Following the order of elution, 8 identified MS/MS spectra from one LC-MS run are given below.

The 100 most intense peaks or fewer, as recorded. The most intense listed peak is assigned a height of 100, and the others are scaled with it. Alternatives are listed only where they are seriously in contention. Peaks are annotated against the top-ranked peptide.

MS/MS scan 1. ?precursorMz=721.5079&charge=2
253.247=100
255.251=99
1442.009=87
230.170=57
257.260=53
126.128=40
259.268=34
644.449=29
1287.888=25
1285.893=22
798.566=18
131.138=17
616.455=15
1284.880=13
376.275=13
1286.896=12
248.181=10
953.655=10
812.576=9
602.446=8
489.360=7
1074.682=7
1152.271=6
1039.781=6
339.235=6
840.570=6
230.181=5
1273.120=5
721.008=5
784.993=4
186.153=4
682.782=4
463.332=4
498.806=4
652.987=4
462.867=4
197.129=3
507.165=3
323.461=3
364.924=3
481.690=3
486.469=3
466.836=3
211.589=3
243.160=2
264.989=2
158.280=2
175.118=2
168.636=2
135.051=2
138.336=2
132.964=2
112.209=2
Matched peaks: y1 (376.275), y2 (489.360), y3 (602.446), y5 (798.566), b2 (644.449), b4 (840.570), b5 (953.655), a2 (616.455), a4 (812.576), prec (1442.009), whole tag (230.170), tag reporter (126.128), tag reporter (131.138)
Proposed sequence: [+229.1629]-GK[+229.1629]PVLLK[+229.1629]
Confidence: probable

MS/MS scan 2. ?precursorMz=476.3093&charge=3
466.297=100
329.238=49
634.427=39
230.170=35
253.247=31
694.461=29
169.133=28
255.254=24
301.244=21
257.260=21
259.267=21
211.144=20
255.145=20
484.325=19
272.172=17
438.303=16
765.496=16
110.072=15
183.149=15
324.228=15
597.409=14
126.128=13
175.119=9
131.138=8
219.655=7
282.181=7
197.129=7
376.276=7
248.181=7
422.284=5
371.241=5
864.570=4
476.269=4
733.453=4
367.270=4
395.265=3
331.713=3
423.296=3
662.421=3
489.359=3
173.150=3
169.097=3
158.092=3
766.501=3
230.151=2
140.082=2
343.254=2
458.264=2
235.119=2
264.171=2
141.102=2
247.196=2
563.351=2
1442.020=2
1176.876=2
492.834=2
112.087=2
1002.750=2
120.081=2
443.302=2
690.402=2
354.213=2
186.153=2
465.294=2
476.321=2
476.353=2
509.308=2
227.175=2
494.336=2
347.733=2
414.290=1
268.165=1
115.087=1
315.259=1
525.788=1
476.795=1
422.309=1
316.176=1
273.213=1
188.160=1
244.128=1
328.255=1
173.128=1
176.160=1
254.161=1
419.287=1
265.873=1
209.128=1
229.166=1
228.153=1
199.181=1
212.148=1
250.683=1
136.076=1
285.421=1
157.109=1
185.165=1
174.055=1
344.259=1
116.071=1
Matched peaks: y1 (175.119), y2 (272.172), y3 (371.241), y4 (484.325), y5 (597.409), y6 (694.461), y6^2+ (347.733), y7 (765.496), y8 (864.570), b1 (329.238), b2 (466.297), b3 (563.351), b3^2+ (282.181), b4 (662.421), b4^2+ (331.713), b5 (733.453), y1-H2O (157.109), y1-NH3 (158.092), y2-H2O (254.161), y2-NH3 (255.145), y3-NH3 (354.213), a1 (301.244), a2 (438.303), a4 (634.427), AP-CO internal (141.102), AP internal (169.097), PV-CO internal (169.133), PL-CO internal (183.149), PV internal (197.129), LL-CO internal (199.181), PL internal (211.144), LL internal (227.175), HP internal (235.119), PVA internal (268.165), PLL internal (324.228), APLL internal (395.265), PLLV internal (423.296), imm. H (110.072), imm. R-NH3 (112.087), whole tag (230.170), tag reporter (126.128), tag reporter (131.138), PL internal isotope (212.148), y7 isotope (766.501)
Proposed sequence: [+229.1629]-VHPVAPLLVPR
Confidence: secure

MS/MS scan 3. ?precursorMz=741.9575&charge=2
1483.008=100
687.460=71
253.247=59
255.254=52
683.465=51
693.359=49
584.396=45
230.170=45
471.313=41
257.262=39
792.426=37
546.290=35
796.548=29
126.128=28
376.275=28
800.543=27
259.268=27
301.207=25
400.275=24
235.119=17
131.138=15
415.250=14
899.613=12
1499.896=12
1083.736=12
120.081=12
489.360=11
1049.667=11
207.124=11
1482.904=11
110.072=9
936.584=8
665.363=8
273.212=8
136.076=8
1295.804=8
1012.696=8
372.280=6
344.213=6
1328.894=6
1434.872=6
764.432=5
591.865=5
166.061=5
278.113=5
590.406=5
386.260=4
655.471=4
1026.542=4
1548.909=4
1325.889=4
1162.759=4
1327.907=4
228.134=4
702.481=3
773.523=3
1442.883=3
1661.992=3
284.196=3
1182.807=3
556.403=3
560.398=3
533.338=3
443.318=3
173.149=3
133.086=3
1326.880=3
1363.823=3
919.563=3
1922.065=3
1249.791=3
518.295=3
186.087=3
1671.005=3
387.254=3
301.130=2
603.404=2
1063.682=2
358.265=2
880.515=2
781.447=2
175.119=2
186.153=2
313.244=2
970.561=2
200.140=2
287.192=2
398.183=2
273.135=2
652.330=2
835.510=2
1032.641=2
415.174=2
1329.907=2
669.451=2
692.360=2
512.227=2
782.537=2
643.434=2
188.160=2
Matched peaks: y1 (376.275), y3 (603.404), b1 (287.192), b2 (386.260), b5 (781.447), b6 (880.515), a2 (358.265), prec (1482.904), imm. F (120.081), whole tag (230.170), tag reporter (126.128), tag reporter (131.138)
Proposed sequence: [+229.1629]-GVFTFVLNK[+229.1629]
Confidence: probable
Further peaks fit a co-eluting peptide: [+229.1629]-NAMFVPHYNLNANSIIYALK[+229.1629]GR (4+), giving y1 (175.119), b2 (415.250), b3 (546.290), b4 (693.359), y4 (702.481), y5 (773.523), b5 (792.426), y6 (936.584), b7 (1026.542), y7 (1049.667), y8 (1162.759), y9 (1249.791), y10 (1363.823), y11 (1434.872), y12 (1548.909), y13 (1661.992)

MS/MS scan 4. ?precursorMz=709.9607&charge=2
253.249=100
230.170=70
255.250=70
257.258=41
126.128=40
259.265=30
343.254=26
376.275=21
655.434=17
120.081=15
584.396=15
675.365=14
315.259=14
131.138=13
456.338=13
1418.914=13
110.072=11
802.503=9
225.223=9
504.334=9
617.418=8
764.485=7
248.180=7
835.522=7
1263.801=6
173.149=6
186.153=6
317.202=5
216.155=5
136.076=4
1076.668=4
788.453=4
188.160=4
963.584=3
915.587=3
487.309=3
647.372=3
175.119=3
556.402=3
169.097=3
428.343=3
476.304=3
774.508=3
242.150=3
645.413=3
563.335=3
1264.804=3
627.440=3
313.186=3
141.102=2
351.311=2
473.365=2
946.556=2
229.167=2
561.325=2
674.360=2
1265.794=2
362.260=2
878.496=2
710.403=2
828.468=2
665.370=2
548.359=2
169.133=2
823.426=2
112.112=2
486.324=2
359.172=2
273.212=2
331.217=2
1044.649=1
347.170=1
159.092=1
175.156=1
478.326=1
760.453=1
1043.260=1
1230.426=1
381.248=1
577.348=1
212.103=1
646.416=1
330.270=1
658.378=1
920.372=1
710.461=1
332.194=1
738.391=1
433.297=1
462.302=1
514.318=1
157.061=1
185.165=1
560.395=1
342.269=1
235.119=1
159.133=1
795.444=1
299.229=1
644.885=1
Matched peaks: y1 (376.275), y2 (504.334), y3 (617.418), y4 (764.485), y5 (835.522), y6 (963.584), y7 (1076.668), b1 (343.254), b2 (456.338), b3 (584.396), b4 (655.434), b5 (802.503), b6 (915.587), y2-H2O (486.324), y2-NH3 (487.309), y6-NH3 (946.556), a1 (315.259), a2 (428.343), a3 (556.402), a4 (627.440), a5 (774.508), prec (1418.914), LQA internal (313.186), AFL internal (332.194), QAF internal (347.170), imm. F (120.081), whole tag (230.170), tag reporter (126.128), tag reporter (131.138)
Proposed sequence: [+229.1629]-LLQAFLQK[+229.1629]
Confidence: secure

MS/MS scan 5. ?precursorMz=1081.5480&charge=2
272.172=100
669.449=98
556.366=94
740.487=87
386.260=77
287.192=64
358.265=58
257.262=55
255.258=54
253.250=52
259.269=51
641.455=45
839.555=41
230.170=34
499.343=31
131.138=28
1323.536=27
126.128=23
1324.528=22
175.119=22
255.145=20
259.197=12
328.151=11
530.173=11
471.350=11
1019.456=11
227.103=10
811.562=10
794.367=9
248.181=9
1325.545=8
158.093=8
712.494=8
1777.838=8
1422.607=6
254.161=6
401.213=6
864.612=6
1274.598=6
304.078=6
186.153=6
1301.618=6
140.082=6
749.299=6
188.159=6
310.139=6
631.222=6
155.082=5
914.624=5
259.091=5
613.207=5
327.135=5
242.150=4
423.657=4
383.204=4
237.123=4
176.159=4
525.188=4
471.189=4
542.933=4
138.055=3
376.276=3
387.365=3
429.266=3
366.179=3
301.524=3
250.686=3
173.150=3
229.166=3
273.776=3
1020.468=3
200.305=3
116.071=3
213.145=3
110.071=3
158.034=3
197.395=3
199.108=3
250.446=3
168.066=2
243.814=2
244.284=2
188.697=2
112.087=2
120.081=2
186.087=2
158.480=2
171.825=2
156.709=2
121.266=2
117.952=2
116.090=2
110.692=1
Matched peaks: y1 (175.119), y2 (272.172), y3 (401.213), y6 (794.367), y11 (1323.536), y12 (1422.607), b1 (287.192), b2 (386.260), b3 (499.343), b4 (556.366), b5 (669.449), b6 (740.487), b7 (839.555), y1-NH3 (158.093), y2-H2O (254.161), y2-NH3 (255.145), y3-H2O (383.204), a1 (259.197), a2 (358.265), a3 (471.350), a5 (641.455), a6 (712.494), a7 (811.562), PG internal (155.082), PE-CO internal (199.108), PE internal (227.103), GLA internal (242.150), EE internal (259.091), PGC[+45.9877] internal (304.078), PET-H2O internal (310.139), PET internal (328.151), PGC[+45.9877]PE internal (530.173), PGC[+45.9877]PET internal (631.222), PETYEE internal (749.299), imm. R-NH3 (112.087), whole tag (230.170), tag reporter (126.128), tag reporter (131.138), y11 isotope (1324.528)
Proposed sequence: [+229.1629]-GVLGLAVPGC[+45.9877]PETYEEPR
Confidence: probable

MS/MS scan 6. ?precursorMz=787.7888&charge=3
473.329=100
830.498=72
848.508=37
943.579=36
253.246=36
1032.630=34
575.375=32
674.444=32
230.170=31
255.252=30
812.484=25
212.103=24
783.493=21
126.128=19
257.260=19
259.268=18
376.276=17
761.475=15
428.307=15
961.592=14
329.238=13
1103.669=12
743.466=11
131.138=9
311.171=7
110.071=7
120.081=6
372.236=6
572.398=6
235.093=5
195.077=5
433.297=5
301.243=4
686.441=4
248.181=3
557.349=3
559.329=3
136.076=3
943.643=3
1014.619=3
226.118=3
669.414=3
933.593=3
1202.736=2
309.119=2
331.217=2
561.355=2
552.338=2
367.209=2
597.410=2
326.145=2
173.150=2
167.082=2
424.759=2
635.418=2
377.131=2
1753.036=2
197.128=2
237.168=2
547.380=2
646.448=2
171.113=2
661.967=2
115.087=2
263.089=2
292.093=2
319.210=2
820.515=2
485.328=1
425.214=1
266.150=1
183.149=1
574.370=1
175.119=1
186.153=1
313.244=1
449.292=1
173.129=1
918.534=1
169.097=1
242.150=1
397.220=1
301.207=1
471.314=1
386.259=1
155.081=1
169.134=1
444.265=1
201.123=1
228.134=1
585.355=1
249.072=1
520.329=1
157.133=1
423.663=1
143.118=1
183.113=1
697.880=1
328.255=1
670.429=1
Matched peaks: y1 (376.276), y2 (473.329), y2^2+ (237.168), y3 (572.398), y4 (686.441), y5 (783.493), b1 (329.238), b2 (428.307), b3 (575.375), b4 (674.444), b5 (761.475), b6 (848.508), b7 (961.592), b8 (1032.630), b9 (1103.669), b10 (1202.736), y4-NH3 (669.414), b5-H2O (743.466), b6-H2O (830.498), b7-H2O (943.579), b8-H2O (1014.619), a1 (301.243), a3 (547.380), a4 (646.448), a6 (820.515), a7 (933.593), AV-CO internal (143.118), VP-CO internal (169.134), AV internal (171.113), SI-CO internal (173.129), SI-H2O internal (183.113), VP internal (197.128), SI internal (201.123), NP internal (212.103), IN internal (228.134), C[+45.9877]I-CO internal (235.093), AAV internal (242.150), VC[+45.9877] internal (249.072), C[+45.9877]I internal (263.089), PNV internal (311.171), NPN internal (326.145), C[+45.9877]IN internal (377.131), NPNV internal (425.214), imm. F (120.081), whole tag (230.170), tag reporter (126.128), tag reporter (131.138)
Proposed sequence: [+229.1629]-VVFVSSIAAVC[+45.9877]INPNVPK[+229.1629]
Confidence: probable

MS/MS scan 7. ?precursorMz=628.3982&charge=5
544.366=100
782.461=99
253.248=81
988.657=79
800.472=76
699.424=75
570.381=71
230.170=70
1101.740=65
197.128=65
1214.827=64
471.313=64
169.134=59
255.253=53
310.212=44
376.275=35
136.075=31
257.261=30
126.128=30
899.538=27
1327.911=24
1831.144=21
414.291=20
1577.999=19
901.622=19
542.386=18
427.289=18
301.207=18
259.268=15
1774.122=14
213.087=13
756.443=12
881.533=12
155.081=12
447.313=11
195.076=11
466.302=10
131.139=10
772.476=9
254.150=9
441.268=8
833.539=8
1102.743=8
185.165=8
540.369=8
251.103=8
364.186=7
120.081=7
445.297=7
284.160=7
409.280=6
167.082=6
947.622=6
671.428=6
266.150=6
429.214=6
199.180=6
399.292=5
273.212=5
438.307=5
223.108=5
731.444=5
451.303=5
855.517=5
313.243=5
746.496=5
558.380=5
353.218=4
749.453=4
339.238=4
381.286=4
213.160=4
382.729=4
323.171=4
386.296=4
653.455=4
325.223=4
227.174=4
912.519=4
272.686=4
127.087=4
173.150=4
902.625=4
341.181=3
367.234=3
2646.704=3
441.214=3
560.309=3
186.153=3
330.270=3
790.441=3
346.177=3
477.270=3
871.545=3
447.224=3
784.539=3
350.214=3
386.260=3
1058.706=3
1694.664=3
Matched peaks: y1 (376.275), y2 (447.313), y3 (544.366), y3^2+ (272.686), y4 (901.622), y5 (988.657), y6 (1101.740), y7 (1214.827), y8 (1327.911), y10 (1577.999), y12 (1774.122), y13 (1831.144), b1 (301.207), b2 (414.291), b3 (471.313), b4 (570.381), b5 (699.424), b6 (800.472), b7 (899.538), b6-H2O (782.461), b7-H2O (881.533), a1 (273.212), a2 (386.296), a4 (542.386), a5 (671.428), a6 (772.476), a7 (871.545), GP-CO internal (127.087), GP internal (155.081), VP-CO internal (169.134), VL-CO internal (185.165), VP internal (197.128), LL-CO internal (199.180), VL internal (213.160), SY-CO internal (223.108), LL internal (227.174), SY internal (251.103), VGP internal (254.150), PVS-H2O internal (266.150), PVS internal (284.160), PVL internal (310.212), GPVS internal (341.181), SYL-H2O internal (346.177), VGPV internal (353.218), SYL internal (364.186), LVGP internal (367.234), VPVL internal (409.280), LLLS internal (427.289), SK[+229.1629] internal (445.297), PVSY internal (447.224), PVLVG internal (466.302), SYLL internal (477.270), LSK[+229.1629]-H2O internal (540.369), LSK[+229.1629] internal (558.380), PVSYL internal (560.309), imm. Y (136.075), whole tag (230.170), tag reporter (126.128), tag reporter (131.139), y4 isotope (902.625), y6 isotope (1102.743)
Proposed sequence: [+229.1629]-ALGVETVPVLVGPVSYLLLSK[+229.1629]PAK[+229.1629]
Confidence: secure

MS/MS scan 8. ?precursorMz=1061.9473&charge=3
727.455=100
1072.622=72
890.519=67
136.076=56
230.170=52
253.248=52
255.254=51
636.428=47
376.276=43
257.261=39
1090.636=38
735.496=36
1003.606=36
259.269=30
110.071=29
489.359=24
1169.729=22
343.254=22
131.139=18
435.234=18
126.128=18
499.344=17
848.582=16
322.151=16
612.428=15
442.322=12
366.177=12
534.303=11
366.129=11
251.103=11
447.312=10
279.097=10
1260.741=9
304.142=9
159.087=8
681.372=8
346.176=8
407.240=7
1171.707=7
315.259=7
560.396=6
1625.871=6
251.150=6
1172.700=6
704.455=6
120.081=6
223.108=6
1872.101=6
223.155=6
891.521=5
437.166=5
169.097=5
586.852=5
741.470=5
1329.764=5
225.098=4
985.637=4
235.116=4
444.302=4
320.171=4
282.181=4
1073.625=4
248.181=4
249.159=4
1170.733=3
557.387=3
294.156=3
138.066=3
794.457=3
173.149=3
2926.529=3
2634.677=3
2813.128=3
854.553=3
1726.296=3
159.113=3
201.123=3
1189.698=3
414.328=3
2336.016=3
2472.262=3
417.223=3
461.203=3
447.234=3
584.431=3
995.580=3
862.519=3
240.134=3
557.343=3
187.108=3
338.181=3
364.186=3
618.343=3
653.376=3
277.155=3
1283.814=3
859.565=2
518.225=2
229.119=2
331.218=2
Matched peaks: y1 (376.276), y2 (489.359), y3 (636.428), y4 (735.496), y5 (848.582), y6 (985.637), y8 (1169.729), b1 (343.254), b2 (442.322), b3 (499.344), b4 (612.428), b5 (727.455), b6 (890.519), b7 (1003.606), b8 (1090.636), b9 (1189.698), b10 (1260.741), b13 (1625.871), b8-H2O (1072.622), b11-H2O (1329.764), a1 (315.259), a2 (414.328), a4 (584.431), a6 (862.519), SV-CO internal (159.113), SV-H2O internal (169.097), SV internal (187.108), LS internal (201.123), SY-CO internal (223.108), HL-CO internal (223.155), SH internal (225.098), ID internal (229.119), YL-CO internal (249.159), SY internal (251.103), HL internal (251.150), YL internal (277.155), DY internal (279.097), PSH-H2O internal (304.142), SHL-H2O internal (320.171), PSH internal (322.151), SHL internal (338.181), YLS-H2O internal (346.176), YLS internal (364.186), SYD internal (366.129), IPSH internal (435.234), ASYD internal (437.166), PSHLV internal (534.303), PSHLVF internal (681.372), imm. H (110.071), imm. F (120.081), imm. Y (136.076), whole tag (230.170), tag reporter (126.128), tag reporter (131.139), b6 isotope (891.521), b8-H2O isotope (1073.625), y8 isotope (1170.733)
Proposed sequence: [+229.1629]-LVGIDYLSVASYDYLIPSHLVFLK[+229.1629]
Confidence: secure

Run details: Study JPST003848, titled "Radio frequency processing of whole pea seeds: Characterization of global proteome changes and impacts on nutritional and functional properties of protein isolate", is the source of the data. Sample from Lathyrus oleraceus subsp. oleraceus. Experimental condition: material: seed protein isolate. Digestion: trypsin. Instrument: Q Exactive.